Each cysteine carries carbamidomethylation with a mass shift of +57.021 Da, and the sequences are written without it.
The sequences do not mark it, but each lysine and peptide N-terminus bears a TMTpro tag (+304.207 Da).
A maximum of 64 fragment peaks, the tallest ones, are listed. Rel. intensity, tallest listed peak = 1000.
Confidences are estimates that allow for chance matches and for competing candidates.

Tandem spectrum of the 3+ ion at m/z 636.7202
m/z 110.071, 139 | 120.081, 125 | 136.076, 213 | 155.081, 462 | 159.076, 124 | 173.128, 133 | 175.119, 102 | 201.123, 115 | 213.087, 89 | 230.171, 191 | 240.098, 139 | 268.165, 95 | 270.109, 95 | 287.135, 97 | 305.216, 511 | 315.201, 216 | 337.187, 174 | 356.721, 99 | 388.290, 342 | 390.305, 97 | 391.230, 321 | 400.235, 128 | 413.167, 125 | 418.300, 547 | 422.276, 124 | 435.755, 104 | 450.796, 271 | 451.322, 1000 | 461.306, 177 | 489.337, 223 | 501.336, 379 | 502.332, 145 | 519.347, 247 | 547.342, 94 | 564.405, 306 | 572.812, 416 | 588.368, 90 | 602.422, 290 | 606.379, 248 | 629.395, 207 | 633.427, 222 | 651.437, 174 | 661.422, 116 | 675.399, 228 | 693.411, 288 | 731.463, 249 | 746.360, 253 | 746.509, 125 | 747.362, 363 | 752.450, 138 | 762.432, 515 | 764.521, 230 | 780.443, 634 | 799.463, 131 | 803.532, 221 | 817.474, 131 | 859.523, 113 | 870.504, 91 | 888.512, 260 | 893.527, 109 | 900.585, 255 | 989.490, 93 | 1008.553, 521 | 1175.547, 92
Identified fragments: none made
Suggested sequence: no reliable match
Measured neutral mass: 1907.139 Da

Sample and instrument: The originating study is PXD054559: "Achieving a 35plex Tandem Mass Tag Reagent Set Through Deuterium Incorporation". Species: Homo sapiens. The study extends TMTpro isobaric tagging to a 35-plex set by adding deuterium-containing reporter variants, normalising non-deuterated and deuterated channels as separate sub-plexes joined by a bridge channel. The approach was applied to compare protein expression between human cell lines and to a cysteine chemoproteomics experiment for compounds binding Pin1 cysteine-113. Sample details: material: cells. Enzymatic digestion was performed using trypsin. Fragmentation mode: HCD.